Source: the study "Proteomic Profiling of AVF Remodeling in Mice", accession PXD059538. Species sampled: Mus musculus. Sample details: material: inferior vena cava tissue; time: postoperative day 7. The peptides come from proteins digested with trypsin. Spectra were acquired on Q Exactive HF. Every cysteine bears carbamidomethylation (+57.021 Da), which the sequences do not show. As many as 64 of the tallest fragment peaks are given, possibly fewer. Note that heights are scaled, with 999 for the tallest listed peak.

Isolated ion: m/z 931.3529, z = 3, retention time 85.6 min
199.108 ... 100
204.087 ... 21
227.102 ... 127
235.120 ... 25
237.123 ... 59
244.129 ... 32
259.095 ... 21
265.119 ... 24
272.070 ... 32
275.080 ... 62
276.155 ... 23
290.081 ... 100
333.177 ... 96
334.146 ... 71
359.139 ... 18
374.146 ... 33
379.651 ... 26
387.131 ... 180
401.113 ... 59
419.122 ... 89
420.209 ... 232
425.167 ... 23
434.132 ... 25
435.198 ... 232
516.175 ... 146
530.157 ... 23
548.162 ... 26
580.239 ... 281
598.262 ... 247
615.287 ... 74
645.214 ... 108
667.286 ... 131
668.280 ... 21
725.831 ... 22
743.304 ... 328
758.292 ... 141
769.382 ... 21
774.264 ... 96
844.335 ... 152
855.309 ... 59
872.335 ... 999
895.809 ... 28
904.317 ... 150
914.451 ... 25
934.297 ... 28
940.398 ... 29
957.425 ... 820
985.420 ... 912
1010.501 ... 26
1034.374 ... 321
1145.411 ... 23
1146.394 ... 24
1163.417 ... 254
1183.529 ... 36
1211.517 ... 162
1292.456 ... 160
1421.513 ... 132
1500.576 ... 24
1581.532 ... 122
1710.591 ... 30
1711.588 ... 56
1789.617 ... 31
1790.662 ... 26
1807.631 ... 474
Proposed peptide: RYDYCNIPECEEECMYCSGEK
P(correct): 99%
Could also be: none found
Modified residues: only the fixed ones; Elemental formula: C113H166N30O43S5; Mass error: +1.4 ppm; Cleavages seen: 15 of 20; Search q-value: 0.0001; Protein: Plasminogen (Plg, P20918); Location: 172-192; Protein's organism: Mus musculus
Assigned peaks: 199.108 internal PE-CO; 227.102 internal PE; 272.070 internal EC-H2O; 275.080 internal CN; 276.155 y2; 290.081 internal EC; 333.177 y3; 379.651 b5 2+; 387.131 internal PEC; 401.113 internal ECE-H2O; 419.122 internal ECE; 420.209 y4; 434.132 internal CSGE; 435.198 b3; 516.175 internal PECE; 548.162 internal ECEE; 580.239 y5; 598.262 b4; 645.214 internal PECEE; 743.304 y6; 758.292 b5; 774.264 internal PECEEE; 844.335 a6; 855.309 b6-NH3; 872.335 b6; 895.809 y14-NH3 2+; 904.317 y14 2+; 957.425 a7; 985.420 b7; 1034.374 y8; 1145.411 y9-H2O; 1146.394 y9-NH3; 1163.417 y9; 1211.517 b9; 1292.456 y10; 1421.513 y11; 1500.576 b11; 1581.532 y12; 1789.617 y14-H2O; 1807.631 y14